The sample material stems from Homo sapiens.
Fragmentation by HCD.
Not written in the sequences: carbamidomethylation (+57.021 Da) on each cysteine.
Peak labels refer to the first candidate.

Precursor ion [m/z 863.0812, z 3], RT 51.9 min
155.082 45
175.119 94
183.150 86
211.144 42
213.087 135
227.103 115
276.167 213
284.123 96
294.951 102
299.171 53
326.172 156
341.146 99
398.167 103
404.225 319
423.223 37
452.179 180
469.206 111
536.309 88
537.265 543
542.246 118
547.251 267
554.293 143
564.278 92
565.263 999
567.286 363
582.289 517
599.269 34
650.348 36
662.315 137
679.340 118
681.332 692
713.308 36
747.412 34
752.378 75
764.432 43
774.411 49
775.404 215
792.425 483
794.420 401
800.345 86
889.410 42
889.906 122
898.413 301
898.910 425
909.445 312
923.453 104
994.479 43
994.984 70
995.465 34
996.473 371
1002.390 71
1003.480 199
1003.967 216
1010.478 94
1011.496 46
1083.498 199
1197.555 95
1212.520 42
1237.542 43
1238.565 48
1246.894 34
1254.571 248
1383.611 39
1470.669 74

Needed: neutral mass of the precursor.
Subtract 1.00728 from the m/z and multiply the result by 3: 2586.222 Da.

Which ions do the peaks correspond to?
mz,ion
175.119,y1
276.167,y2
404.225,y3
567.286,y4
681.332,y5
794.420,y6
909.445,y7
996.473,y8
1083.498,y9
1197.555,y10
599.269,y10++
1254.571,y11
1383.611,y12
1470.669,y13
898.413,y16++
1003.480,y18++
155.082,b2
284.123,b3
398.167,b4
469.206,b5
582.289,b6
679.340,b7
792.425,b8
1237.542,y11-NH3
889.410,y16-H2O++
889.906,y16-NH3++
994.479,y18-H2O++
452.179,b5-NH3
564.278,b6-H2O
565.263,b6-NH3
662.315,b7-NH3
774.411,b8-H2O
775.404,b8-NH3
554.293,a6
764.432,a8
183.150,internal IP-CO
211.144,internal IP
213.087,internal PD
227.103,internal PE
299.171,internal NAI
326.172,internal IPD
341.146,internal PEN
423.223,internal PIPD
536.309,internal PIPDL
542.246,internal PDLSE
898.910,y16++ M+1
994.984,y18-H2O++ M+1

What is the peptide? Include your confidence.
1. GPENAIPIPDLSEGNSSDINYQTR, 0.99

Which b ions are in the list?
b2, b3, b4, b5, b6, b7 and b8.

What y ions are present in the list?
y1, y2, y3, y4, y5, y6, y7, y8, y9, y10, y11, y12, y13, y16 and y18.

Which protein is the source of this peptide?
Tyrosine-protein phosphatase non-receptor type 12 (PTPN12, Q05209), residues 540 to 563.

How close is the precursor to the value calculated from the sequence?
The computed m/z is 863.0805; the error is therefore +0.8 ppm.